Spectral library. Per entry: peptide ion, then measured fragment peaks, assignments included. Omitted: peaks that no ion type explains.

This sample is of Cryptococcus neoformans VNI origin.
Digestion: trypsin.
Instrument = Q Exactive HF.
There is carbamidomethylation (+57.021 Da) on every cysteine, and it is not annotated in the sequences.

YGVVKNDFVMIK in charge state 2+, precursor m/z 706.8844
72.081 521 V immonium
84.081 96 K-NH3 immonium
86.097 999 L/I immonium
104.053 271 M immonium
120.081 169 F immonium
129.102 395 y(1)-H2O
130.086 126 y(1)-NH3
136.076 220 Y immonium
147.113 508 y(1)
221.092 143 b(2)
228.171 68 internal-VK
230.077 45 internal-ND
260.196 266 y(2)
320.160 373 b(3)
391.236 235 y(3)
419.228 117 b(4)
497.772 42 y(8)++
547.309 77 y(9)++
625.353 75 y(11)++
637.376 61 y(5)
866.444 54 y(7)
Certainty: 0.99

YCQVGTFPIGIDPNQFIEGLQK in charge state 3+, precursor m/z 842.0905
70.066 911 P immonium
72.081 77 V immonium
84.045 58 E-H2O immonium
84.081 36 K-NH3 immonium
86.097 999 L/I immonium
101.071 247 Q immonium
120.081 247 F immonium
129.102 67 y(1)-H2O
130.086 63 y(1)-NH3
136.076 175 Y immonium
143.118 145 internal-IG-CO
147.113 244 y(1)
171.113 126 internal-IG
183.149 250 internal-PI-CO
211.144 170 internal-PI
212.103 149 internal-PN
228.134 43 internal-QV
245.128 36 internal-FP
257.161 41 y(2)-H2O
258.145 90 y(2)-NH3
268.165 232 internal-PIG
275.171 191 y(2)
286.139 187 internal-GID
289.096 60 internal-CQ
296.106 44 a(2)
324.101 248 b(2)
340.161 131 internal-PNQ
358.212 36 internal-FPI
381.249 87 internal-PIGI
388.163 68 internal-CQV
388.254 58 y(3)
399.223 41 internal-IGID
415.233 40 internal-FPIG
445.276 337 y(4)
452.159 253 b(3)
455.188 74 internal-DPNQ
487.229 44 internal-PNQF
496.276 505 internal-PIGID
523.234 66 a(4)
551.228 213 b(4)
574.318 257 y(5)
578.805 38 y(10)-NH3++
587.315 481 y(10)++
608.254 37 b(5)
644.829 117 y(11)++
687.404 148 y(6)
691.288 85 b(6)-H2O
709.295 91 b(6)
834.473 94 y(7)
834.948 47 y(15)++
838.355 103 b(7)-H2O
856.361 80 b(7)
Certainty: 0.99

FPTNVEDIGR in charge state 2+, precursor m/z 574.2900
70.066 214 P immonium
72.081 35 V immonium
74.061 26 T immonium
84.045 27 E-H2O immonium
86.097 999 L/I immonium
120.081 104 F immonium
175.119 93 y(1)
217.133 111 a(2)
232.140 39 y(2)
245.128 92 b(2)
345.224 140 y(3)
346.176 41 b(3)
443.193 25 b(4)-NH3
443.225 24 y(4)-NH3
460.218 20 b(4)
460.253 74 y(4)
500.756 161 y(9)++
559.288 26 b(5)
565.286 25 parent-H2O++
589.293 136 y(5)
688.361 35 y(6)
802.405 42 y(7)
903.451 26 y(8)
Certainty: 0.99